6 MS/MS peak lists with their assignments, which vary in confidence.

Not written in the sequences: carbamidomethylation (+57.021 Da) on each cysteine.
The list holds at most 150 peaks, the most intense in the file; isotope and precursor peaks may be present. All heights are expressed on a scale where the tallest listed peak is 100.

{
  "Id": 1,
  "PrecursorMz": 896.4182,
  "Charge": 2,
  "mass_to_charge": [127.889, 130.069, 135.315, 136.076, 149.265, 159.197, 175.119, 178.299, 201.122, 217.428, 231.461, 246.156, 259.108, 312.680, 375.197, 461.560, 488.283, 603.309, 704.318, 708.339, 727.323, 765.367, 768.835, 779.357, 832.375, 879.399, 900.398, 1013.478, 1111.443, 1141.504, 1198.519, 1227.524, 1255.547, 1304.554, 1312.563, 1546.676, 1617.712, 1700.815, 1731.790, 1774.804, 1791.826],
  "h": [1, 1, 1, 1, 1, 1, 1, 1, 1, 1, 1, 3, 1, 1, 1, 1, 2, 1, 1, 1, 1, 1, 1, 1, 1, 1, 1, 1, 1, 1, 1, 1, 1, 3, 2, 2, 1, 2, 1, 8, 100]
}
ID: KQELEEICHDLEAR with a sodium ion in place of a proton (+21.982 Da) (unlocalised)
Confidence: about even
Also possible: none
Explained peaks: precursor 1791.826, b_10 1304.554, y_2 246.156, b_12 1546.676, y_4 488.283, y_1 175.119, y_8 1013.478, y_7 900.398, y_5 603.309, b_13 1617.712, b_6 779.357, y_3 375.197, y_13++ 832.375

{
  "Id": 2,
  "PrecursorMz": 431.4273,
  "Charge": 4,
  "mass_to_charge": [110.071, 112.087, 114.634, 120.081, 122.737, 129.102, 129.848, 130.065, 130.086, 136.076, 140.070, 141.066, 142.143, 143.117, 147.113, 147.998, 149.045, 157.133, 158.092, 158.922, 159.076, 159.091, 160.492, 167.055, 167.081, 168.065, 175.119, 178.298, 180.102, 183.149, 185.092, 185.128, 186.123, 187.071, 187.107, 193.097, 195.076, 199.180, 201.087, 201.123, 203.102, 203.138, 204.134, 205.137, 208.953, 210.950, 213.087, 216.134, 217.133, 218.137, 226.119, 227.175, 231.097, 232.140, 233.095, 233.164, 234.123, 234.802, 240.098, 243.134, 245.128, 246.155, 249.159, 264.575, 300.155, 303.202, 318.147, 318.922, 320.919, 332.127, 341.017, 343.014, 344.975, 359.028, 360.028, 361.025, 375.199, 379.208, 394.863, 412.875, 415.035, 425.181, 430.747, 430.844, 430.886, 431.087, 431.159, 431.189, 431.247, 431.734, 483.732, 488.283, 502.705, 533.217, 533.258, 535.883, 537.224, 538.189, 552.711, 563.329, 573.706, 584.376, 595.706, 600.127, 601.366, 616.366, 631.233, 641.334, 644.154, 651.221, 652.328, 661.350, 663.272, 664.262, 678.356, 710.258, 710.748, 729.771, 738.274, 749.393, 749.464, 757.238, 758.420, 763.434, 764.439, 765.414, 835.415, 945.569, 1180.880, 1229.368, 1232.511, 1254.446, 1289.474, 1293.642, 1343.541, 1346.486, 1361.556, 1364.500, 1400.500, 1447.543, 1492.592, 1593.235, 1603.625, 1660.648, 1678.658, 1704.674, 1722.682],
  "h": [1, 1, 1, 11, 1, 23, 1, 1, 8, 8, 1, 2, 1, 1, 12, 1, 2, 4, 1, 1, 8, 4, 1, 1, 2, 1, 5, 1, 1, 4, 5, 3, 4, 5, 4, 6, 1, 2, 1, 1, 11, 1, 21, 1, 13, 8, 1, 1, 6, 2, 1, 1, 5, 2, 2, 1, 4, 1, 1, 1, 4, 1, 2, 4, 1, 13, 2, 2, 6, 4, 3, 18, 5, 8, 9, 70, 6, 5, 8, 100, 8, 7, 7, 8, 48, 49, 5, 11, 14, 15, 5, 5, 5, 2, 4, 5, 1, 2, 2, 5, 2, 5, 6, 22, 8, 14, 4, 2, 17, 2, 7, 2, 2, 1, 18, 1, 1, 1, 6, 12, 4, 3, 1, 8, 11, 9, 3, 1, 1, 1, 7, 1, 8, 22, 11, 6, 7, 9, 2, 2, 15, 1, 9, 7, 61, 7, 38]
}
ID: TEMEDLMSSKDDVGK plus a calcium ion in place of two protons (+37.947 Da), site not determined
Confidence: highly likely
Also possible: none
Source protein: Myosin-9 (MYH9, P35579); Position in protein: 1504-1518
Explained peaks: precursor 1722.682, y_1-H2O 129.102, y_2 204.134, b_5 644.154, y_13 1492.592, y_3 303.202, y_1 147.113, a_2 203.102, y_12-H2O 1343.541, y_14-H2O 1603.625, y_1-NH3 130.086, y_11 1232.511, y_12 1361.556, y_9++ 483.732, b_2 231.097, y_2-NH3 187.107, y_5 533.258, y_2-H2O 186.123, b_6 757.238, y_8 835.415, y_6 661.350, b_12++ 710.748, y_2 M+1 205.137, b_2-H2O 213.087

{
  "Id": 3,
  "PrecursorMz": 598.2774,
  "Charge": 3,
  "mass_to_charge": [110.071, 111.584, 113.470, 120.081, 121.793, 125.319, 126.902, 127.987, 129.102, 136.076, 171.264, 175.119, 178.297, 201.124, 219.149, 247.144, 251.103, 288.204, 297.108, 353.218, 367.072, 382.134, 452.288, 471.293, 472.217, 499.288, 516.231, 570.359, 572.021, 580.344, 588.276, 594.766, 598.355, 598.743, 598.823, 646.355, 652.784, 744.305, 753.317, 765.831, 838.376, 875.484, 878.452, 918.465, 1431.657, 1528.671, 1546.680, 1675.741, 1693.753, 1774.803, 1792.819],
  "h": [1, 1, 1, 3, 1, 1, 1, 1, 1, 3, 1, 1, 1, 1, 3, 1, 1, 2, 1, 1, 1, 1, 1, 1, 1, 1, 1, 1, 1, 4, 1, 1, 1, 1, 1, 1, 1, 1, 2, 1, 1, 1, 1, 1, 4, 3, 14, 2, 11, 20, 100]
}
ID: VFDKDGNGYISAAELR + a calcium ion in place of two protons (+37.947 Da) (site open)
Confidence: about even
Also possible: none
Explained peaks: precursor 1792.819, y_14 1546.680, y_15 1693.753, y_13 1431.657, imm. F 120.081, y_14-H2O 1528.671, imm. Y 136.076, a_2 219.149, y_15-H2O 1675.741, b_14++ 753.317, y_2 288.204, y_14+++ 516.231, b_14-H2O++ 744.305, y_15-H2O++ 838.376, b_2 247.144, y_11++ 594.766, y_8-NH3++ 472.217, y_1 175.119

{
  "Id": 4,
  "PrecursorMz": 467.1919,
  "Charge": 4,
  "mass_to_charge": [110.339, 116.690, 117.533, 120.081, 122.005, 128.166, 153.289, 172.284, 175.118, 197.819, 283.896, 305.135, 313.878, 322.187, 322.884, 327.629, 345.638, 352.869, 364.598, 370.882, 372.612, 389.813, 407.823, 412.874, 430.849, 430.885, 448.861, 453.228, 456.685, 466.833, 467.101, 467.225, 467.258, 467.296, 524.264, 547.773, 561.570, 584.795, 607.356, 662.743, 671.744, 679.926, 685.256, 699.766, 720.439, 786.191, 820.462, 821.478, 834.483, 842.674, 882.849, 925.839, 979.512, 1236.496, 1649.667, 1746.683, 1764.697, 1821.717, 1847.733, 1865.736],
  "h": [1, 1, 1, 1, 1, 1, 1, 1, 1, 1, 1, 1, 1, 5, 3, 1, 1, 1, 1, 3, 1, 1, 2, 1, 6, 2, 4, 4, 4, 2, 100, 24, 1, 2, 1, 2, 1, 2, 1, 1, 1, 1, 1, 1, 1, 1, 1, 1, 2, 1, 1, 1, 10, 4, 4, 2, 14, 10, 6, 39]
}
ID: TDCDIEDDRLAAMFR, carrying a calcium ion in place of two protons (+37.947 Da) at an undetermined site
Confidence: highly likely
Also possible: none
Source protein: Acetyl-CoA carboxylase 1 (ACACA, Q13085); Position in protein: 1295-1309
Explained peaks: precursor 1865.736, y_14 1764.697, y_8 979.512, y_2 322.187, y_13 1649.667, y_3 453.228, y_14-H2O 1746.683, y_9++ 547.773, y_14++ 882.849, y_4 524.264, y_1 175.118, b_11++ 671.744, imm. F 120.081, b_11-H2O++ 662.743

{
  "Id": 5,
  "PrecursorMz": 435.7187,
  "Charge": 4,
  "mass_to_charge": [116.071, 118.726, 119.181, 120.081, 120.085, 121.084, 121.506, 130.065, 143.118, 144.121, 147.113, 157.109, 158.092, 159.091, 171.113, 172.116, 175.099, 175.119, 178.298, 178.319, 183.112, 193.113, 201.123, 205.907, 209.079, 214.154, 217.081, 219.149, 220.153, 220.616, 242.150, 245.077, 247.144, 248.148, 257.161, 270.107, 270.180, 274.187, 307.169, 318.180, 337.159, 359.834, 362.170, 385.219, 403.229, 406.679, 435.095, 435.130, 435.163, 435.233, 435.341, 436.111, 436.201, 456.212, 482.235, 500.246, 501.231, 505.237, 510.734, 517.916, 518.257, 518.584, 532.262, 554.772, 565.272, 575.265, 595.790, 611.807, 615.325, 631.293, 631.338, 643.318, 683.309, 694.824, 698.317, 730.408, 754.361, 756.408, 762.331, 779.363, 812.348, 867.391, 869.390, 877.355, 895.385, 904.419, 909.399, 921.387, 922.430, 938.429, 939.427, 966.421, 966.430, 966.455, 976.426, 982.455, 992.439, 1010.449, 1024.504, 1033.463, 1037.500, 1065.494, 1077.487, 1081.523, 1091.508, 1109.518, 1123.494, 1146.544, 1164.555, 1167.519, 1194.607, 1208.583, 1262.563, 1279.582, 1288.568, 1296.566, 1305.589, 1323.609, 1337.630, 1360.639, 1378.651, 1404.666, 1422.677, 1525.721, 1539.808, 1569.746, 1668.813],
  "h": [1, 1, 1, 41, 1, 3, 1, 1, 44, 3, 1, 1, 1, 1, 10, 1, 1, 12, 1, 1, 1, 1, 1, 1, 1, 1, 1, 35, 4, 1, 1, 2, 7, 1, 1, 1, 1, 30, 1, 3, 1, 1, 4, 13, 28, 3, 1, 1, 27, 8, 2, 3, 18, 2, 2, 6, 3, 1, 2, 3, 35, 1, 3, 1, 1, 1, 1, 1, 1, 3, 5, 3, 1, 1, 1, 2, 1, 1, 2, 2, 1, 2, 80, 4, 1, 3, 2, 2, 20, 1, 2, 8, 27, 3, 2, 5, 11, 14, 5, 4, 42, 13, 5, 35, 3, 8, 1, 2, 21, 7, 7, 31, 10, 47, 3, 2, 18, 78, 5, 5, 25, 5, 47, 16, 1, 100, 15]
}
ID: AVFVDLEPTVIDEVR plus a calcium ion in place of two protons (+37.947 Da), site not determined
Confidence: highly likely
Also possible: none
Explained peaks: y_13 1569.746, y_11 1323.609, y_12 1422.677, a_2 143.118, imm. F 120.081, y_4 518.257, a_10 1081.523, int(VF-CO) 219.149, y_10 1208.583, y_2 274.187, y_3 403.229, y_11-H2O 1305.589, y_14 1668.813, b_9 1010.449, y_3-H2O 385.219, y_1 175.119, b_9-H2O 992.439, b_2 171.113, b_10 1109.518, int(VF) 247.144, y_4-H2O 500.246, b_12 1337.630, y_12-H2O 1404.666, a_9 982.455, y_5 631.338, y_9-H2O 1077.487, int(VF-CO) M+1 220.153, int(FVD) 362.170, b_10-H2O 1091.508, b_3 318.180, a_2 M+1 144.121, imm. F M+1 121.084, y_4-NH3 501.231, y_6 730.408, b_8 909.399, int(DE) 245.077, y_10-H2O++ 595.790, y_1-NH3 158.092, y_2-NH3 257.161, int(DE-CO) 217.081, int(TV-H2O) 183.112, int(TV) 201.123, b_2 M+1 172.116, y_1-H2O 157.109, int(VF) M+1 248.148, y_3-H2O++ 193.113, b_7 812.348, y_5-H2O++ 307.169

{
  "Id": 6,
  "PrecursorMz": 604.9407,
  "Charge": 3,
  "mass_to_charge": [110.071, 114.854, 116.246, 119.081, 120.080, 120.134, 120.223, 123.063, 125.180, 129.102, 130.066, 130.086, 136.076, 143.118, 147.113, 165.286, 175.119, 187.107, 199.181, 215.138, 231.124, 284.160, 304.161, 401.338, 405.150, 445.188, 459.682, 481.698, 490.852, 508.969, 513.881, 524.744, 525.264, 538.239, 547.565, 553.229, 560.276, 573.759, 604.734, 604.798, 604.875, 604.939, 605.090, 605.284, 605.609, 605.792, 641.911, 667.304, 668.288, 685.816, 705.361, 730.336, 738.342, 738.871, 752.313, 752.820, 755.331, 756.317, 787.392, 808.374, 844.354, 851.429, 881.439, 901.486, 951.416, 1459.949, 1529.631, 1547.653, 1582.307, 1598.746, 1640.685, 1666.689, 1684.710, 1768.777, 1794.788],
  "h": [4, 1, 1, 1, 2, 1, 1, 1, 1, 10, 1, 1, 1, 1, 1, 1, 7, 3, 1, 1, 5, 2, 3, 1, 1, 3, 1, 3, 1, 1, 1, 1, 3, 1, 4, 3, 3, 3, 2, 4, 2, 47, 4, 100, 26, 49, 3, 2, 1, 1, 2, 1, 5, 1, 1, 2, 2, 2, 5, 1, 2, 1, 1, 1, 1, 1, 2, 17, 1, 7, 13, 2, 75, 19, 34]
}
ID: KHEAIETDIAAYEER + a calcium ion in place of two protons (+37.947 Da) (site open)
Confidence: highly likely
Also possible: none
Source protein: Spectrin beta chain, non-erythrocytic 1 (SPTBN1, Q01082); Position in protein: 463-477
Explained peaks: y_14 1684.710, precursor+++ 604.939, y_13 1547.653, y_1 175.119, y_6 738.342, imm. H 110.071, b_8++ 481.698, b_10++ 573.759, y_2 304.161, y_9++ 553.229, y_5 667.304, b_13++ 755.331, y_13-H2O 1529.631, y_14-H2O 1666.689, b_9++ 538.239, y_7 851.429, imm. Y 136.076

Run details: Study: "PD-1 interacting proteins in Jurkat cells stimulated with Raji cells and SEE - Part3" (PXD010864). Sample from Homo sapiens. Peptides were produced with trypsin as the protease. MS/MS acquired on Orbitrap Fusion Lumos. Where isotope peaks gave a fragment's charge, it was converted to its singly charged m/z.